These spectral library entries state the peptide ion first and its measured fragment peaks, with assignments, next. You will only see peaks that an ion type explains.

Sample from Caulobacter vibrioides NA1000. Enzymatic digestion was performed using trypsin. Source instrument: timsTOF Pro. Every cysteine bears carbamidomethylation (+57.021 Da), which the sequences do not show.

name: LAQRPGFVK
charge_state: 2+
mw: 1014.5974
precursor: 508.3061
productMz: [246.180, 469.292, 547.320, 595.370, 623.364, 686.392, 703.426, 742.437, 770.431, 814.468, 831.482, 841.502, 869.501, 885.503, 902.519, 1015.604]
relInt: [2, 11, 8, 1, 9, 2, 7, 24, 33, 2, 17, 17, 21, 6, 29, 100]
ann: ["y2", "b4", "y5", "a6", "b6", "y6-NH3", "y6", "a7", "b7", "y7-NH3", "y7", "a8", "b8", "y8-NH3", "y8", "p"]
P(correct): 0.99